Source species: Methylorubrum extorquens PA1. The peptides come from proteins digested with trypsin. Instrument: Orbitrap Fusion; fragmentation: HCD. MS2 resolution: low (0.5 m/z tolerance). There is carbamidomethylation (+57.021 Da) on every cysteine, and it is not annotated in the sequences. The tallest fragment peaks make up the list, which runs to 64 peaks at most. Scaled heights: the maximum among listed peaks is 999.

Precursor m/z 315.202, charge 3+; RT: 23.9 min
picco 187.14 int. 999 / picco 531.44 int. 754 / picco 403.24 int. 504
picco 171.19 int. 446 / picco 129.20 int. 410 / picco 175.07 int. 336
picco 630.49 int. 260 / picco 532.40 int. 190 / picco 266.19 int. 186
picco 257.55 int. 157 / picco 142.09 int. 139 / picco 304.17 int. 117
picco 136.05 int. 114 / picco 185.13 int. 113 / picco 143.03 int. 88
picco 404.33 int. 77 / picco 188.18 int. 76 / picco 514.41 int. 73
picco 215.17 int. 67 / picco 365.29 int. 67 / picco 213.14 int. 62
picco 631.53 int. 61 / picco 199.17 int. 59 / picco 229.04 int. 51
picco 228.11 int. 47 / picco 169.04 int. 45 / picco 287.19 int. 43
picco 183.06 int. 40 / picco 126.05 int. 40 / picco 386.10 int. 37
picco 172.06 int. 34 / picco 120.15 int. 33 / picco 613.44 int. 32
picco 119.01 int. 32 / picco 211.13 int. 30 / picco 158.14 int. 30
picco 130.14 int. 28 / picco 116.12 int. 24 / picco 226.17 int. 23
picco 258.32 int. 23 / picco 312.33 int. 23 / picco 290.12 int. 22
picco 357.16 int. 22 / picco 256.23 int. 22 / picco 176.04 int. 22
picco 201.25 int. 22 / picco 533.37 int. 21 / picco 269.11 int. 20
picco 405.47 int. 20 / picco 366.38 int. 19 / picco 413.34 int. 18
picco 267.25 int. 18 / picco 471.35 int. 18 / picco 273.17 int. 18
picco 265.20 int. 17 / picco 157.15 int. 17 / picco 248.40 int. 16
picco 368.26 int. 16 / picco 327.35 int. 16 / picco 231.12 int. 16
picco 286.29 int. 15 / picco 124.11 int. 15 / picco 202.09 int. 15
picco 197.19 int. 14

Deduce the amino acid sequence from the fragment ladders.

Neutral mass 942.584 Da (precursor m/z 315.202, 3+).

Series: y; read from: C-terminus; start: water plus a proton (19.018):
y1 175.07: +156.05 = R
y2 304.17: +129.10 = E
y3 403.24: +99.07 = V
y4 531.44: +128.20 = K/Q
y5 630.49: +99.05 = V
From the last y ion up to MH+: 313.10 = an unread stretch

b ions read from the N-terminal end; the starting point is a proton (1.007):
b2 215.17: +214.16 = a gap that fits D + V, or L/I + T (order open)
b4 413.34: +198.17 = a gap that fits P + T, or V + V (order open)

Across the two ladders, b 215.17 to the complement of y 630.49: 98.94 = V

These singly charged ions give only part of the sequence: {214.16}VV(K/Q)VER.

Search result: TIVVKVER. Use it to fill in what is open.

The gap of 214.16 is TI, calculated 214.132.
Total: 942.586 Da calculated, 942.584 Da from the precursor.

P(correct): 99%
Fragment ions:
175.07,y1
187.14,a2
215.17,b2
266.19,y4++
287.19,y2-NH3
304.17,y2
365.29,y6++
403.24,y3
404.33,y3 isotope
413.34,b4
531.44,y4
532.40,y4 isotope
630.49,y5
631.53,y5 isotope